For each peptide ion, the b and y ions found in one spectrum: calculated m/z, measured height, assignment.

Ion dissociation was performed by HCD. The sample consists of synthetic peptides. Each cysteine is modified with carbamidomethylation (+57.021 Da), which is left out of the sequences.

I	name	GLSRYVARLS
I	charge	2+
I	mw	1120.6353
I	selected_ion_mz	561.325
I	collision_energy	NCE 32
# m/e, Abund [%], ion
106.050, 4, y1
171.113, 16, b2
219.134, 10, y2
258.145, 2, b3
375.235, 3, y3
414.246, 12, b4
432.756, 3, y7^2
446.272, 16, y4
452.262, 100, b8^2
476.272, 7, y8^2
508.804, 20, b9^2
545.341, 19, y5
577.309, 4, b5
676.378, 17, b6
708.404, 44, y6
747.415, 14, b7
END

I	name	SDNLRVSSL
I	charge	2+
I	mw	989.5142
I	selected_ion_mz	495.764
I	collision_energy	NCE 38
# m/e, Abund [%], ion
132.102, 78, y1
203.066, 16, b2
219.134, 100, y2
293.651, 3, b5^2
306.166, 3, y3
317.109, 14, b3
561.336, 32, y5
586.294, 26, b5
674.420, 39, y6
685.363, 10, b6
772.395, 14, b7
788.462, 35, y7
859.427, 7, b8
903.489, 14, y8
END

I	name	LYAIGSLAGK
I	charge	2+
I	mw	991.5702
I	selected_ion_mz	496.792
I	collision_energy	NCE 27
# m/e, Abund [%], ion
204.134, 4, y2
275.171, 6, y3
277.155, 34, b2
348.192, 21, b3
388.255, 2, y4
440.250, 3, y9^2
475.287, 4, y5
532.309, 32, y6
645.393, 27, y7
716.430, 100, y8
879.493, 17, y9
END

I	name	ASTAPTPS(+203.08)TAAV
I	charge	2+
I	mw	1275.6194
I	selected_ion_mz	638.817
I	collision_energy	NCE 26
# m/e, Abund [%], ion
118.086, 68, y1
189.123, 100, y2
331.161, 70, b4
428.214, 60, b5
529.262, 86, b6
626.314, 65, b7
748.372, 28, y6
849.420, 59, y7
END

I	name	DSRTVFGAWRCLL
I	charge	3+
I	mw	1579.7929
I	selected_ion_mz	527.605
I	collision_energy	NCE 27
# m/e, Abund [%], ion
132.102, 38, y1
245.186, 8, y2
280.145, 3, b5^2
353.680, 4, b6^2
374.202, 10, y5^2
382.190, 8, b7^2
409.721, 6, y6^2
417.709, 10, b8^2
460.215, 4, b4
511.766, 6, y8^2
559.283, 42, b5
561.318, 21, y4
588.799, 17, b10^2
668.814, 69, b11^2
706.352, 20, b6
725.356, 100, b12^2
747.397, 53, y5
763.373, 24, b7
818.434, 13, y6
834.410, 19, b8
875.456, 34, y7
1022.524, 5, y8
END

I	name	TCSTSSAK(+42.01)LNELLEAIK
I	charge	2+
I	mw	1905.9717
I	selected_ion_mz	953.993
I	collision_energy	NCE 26
# m/e, Abund [%], ion
147.113, 21, y1
260.197, 17, y2
262.086, 89, b2
331.234, 37, y3
349.118, 32, b3
450.165, 14, b4
460.277, 39, y4
537.197, 9, b5
573.361, 32, y5
611.274, 3, b11^2
667.816, 3, b12^2
686.445, 24, y6
695.266, 5, b7
779.938, 3, y14^2
788.880, 4, b14^2
815.487, 15, y7
823.454, 5, y15^2
865.372, 19, b8
929.530, 83, y8
978.456, 13, b9
1042.614, 100, y9
1212.720, 83, y10
1221.542, 4, b11
1283.757, 57, y11
1334.626, 4, b12
1370.789, 69, y12
1457.821, 52, y13
1558.869, 23, y14
1645.901, 45, y15
END

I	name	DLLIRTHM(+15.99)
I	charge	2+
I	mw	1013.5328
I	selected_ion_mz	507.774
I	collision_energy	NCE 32
# m/e, Abund [%], ion
166.053, 53, y1
229.118, 100, b2
303.112, 11, y2
337.176, 7, y5^2
342.202, 28, b3
393.718, 58, y6^2
404.160, 9, y3
425.251, 15, b7^2
450.260, 26, y7^2
560.261, 45, y4
611.388, 13, b5
673.345, 90, y5
712.435, 16, b6
786.429, 80, y6
849.494, 29, b7
END

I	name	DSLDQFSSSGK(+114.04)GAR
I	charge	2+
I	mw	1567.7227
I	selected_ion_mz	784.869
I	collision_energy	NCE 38
# m/e, Abund [%], ion
175.119, 15, y1
203.066, 20, b2
246.156, 3, y2
303.178, 15, y3
316.150, 11, b3
431.177, 14, b4
545.315, 5, y4
559.236, 2, b5
602.337, 18, y5
689.369, 24, y6
706.304, 2, b6
776.401, 41, y7
863.433, 100, y8
1010.501, 68, y9
1138.560, 23, y10
1253.587, 19, y11
1366.671, 1, y12
END

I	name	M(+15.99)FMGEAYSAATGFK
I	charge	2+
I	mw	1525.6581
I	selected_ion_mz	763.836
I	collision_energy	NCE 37
# m/e, Abund [%], ion
147.113, 44, y1
294.181, 33, y2
295.111, 100, b2
351.203, 50, y3
426.152, 44, b3
452.250, 81, y4
523.287, 48, y5
594.325, 33, y6
681.357, 54, y7
844.420, 38, y8
915.457, 25, y9
1044.500, 8, y10
1101.521, 38, y11
1232.562, 15, y12
END

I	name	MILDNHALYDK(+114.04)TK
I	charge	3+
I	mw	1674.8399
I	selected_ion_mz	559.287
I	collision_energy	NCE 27
# m/e, Abund [%], ion
147.113, 2, y1
245.132, 20, b2
248.160, 3, y2
362.676, 1, b6^2
398.195, 2, b7^2
441.240, 3, y6^2
490.298, 5, y3
545.288, 5, y8^2
602.309, 11, y9^2
605.325, 5, y4
659.823, 15, y10^2
716.365, 100, y11^2
768.389, 8, y5
772.907, 27, y12^2
881.473, 8, y6
952.510, 6, y7
1089.569, 1, y8
END

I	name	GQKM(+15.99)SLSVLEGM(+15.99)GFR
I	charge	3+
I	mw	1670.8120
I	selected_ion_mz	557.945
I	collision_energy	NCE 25
# m/e, Abund [%], ion
175.119, 5, y1
186.087, 3, b2
292.136, 3, y5^2
322.187, 2, y2
356.658, 2, y6^2
374.687, 7, b7^2
379.209, 14, y3
413.200, 32, y7^2
424.221, 16, b8^2
480.763, 11, b9^2
526.244, 8, y4
545.284, 8, b10^2
548.250, 3, b5
573.795, 2, b11^2
583.266, 81, y5
661.334, 11, b6
712.308, 100, y6
743.873, 9, y13^2
748.366, 18, b7
749.357, 6, b14^2
825.392, 56, y7
847.434, 40, b8
924.461, 8, y8
960.518, 6, b9
1011.493, 10, y9
END

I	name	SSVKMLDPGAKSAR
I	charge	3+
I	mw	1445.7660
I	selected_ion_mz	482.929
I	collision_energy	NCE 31
# m/e, Abund [%], ion
175.071, 1, b2
175.119, 1, y1
295.174, 4, y6^2
333.188, 4, y3
343.701, 100, y7^2
402.235, 1, b4
461.283, 3, y4
523.277, 3, y10^2
532.320, 4, y5
533.275, 3, b5
587.324, 4, y11^2
589.342, 9, y6
646.359, 2, b6
686.394, 4, y7
761.386, 11, b7
END

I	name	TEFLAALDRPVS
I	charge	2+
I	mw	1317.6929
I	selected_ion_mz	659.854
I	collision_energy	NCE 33
# m/e, Abund [%], ion
231.098, 100, b2
302.171, 6, y3
378.166, 48, b3
458.272, 13, y4
491.250, 4, b4
562.287, 2, b5
573.299, 14, y5
633.324, 1, b6
686.383, 19, y6
757.420, 35, y7
828.457, 49, y8
941.541, 17, y9
1017.536, 3, b9
1088.610, 14, y10
END

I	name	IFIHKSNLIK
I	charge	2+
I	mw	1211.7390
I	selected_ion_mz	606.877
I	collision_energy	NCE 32
# m/e, Abund [%], ion
147.113, 100, y1
260.197, 40, y2
261.160, 72, b2
374.244, 7, b3
420.259, 75, y7^2
476.801, 41, y8^2
477.282, 31, b8^2
511.303, 20, b4
533.824, 10, b9^2
550.335, 45, y9^2
574.356, 24, y5
639.398, 10, b5
702.451, 47, y6
839.510, 79, y7
952.594, 39, y8
953.557, 32, b8
1066.641, 11, b9
1099.662, 9, y9
END